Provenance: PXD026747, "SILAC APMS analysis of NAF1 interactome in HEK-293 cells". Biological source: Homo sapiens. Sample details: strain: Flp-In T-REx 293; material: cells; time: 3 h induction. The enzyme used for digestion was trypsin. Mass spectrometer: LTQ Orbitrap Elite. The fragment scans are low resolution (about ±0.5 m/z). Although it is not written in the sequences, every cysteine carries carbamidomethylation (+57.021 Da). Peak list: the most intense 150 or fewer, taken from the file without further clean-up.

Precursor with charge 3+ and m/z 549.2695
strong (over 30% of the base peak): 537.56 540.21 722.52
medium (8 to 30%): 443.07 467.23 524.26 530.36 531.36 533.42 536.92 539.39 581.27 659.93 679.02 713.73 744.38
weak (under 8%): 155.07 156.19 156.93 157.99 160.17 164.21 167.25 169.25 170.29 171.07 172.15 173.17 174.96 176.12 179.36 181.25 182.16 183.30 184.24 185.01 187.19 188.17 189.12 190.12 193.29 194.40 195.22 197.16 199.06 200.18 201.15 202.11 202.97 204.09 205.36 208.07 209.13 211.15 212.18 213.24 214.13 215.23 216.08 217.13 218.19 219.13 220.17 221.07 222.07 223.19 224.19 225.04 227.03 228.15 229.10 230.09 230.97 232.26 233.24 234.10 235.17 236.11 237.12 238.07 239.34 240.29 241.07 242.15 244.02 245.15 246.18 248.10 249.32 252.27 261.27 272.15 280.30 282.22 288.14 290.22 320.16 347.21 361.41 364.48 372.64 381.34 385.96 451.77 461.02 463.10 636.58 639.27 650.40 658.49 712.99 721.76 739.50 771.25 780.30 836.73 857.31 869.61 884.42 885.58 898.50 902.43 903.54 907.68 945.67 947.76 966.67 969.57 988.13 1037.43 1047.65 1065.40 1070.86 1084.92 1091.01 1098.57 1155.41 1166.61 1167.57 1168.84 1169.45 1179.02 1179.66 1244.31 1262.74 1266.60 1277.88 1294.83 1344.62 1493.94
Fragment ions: {"174.96": "a2", "202.97": "b2", "347.21": "b4", "372.64": "y6++", "443.07": "b8-H2O++ or b8-NH3++", "451.77": "b8++", "467.23": "y4", "524.26": "b9-H2O++", "533.42": "b9++", "581.27": "y5", "650.40": "y10++", "679.02": "y11++", "713.73": "y12-NH3++ or y12-H2O++", "722.52": "y12++", "744.38": "y6", "780.30": "y13++", "884.42": "b8-H2O", "885.58": "b8-H2O iso1", "902.43": "b8", "903.54": "b8 iso1"}
Peptide matches: {"SDSGK(+4)PYYYNSQTK(+4)": "near certain"}
Modified residues: a SILAC label on K5 and a SILAC label on K14; Formula: C72H96[2H]8N18O26; Calculated monoisotopic mass: 1644.7871 Da; Intensity explained: 45%; Bond coverage: 7 of 13; Protein: Pre-mRNA-processing factor 40 homolog A (PRPF40A, O75400)